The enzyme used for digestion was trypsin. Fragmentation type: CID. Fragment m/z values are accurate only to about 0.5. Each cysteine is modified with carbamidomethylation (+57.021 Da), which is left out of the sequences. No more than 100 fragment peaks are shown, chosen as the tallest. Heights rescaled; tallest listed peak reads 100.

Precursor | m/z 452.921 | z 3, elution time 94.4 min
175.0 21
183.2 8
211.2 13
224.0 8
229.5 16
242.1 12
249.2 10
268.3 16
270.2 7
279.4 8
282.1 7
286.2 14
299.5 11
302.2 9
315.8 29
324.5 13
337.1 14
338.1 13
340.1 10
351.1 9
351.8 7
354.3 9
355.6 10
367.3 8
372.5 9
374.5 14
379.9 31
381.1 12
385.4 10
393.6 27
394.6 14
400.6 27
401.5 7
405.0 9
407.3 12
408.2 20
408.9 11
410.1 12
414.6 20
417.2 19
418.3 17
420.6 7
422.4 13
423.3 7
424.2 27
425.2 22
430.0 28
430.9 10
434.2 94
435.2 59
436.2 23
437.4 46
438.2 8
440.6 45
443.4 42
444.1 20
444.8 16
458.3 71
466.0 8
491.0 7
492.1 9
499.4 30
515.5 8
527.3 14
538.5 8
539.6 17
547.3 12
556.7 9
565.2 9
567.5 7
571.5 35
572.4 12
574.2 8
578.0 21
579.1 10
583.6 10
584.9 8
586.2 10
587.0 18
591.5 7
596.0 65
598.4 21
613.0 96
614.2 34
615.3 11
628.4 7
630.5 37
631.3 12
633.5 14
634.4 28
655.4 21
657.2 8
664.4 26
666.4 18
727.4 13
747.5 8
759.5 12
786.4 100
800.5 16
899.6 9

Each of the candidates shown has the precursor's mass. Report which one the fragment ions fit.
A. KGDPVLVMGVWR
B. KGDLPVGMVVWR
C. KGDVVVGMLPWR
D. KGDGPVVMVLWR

Answer: C
Ion types: b and y; matched: 11 for A, 8 for B, 20 for C and 4 for D.

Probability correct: 99%
Explained peaks:
b8+	786.4
y3+	458.3
y4+	571.5
b5+	499.4
y7++	430.0
b7+	655.4
b6+	598.4
y4+ isotope	572.4
y6+	759.5
b9+	899.6
y5++	351.8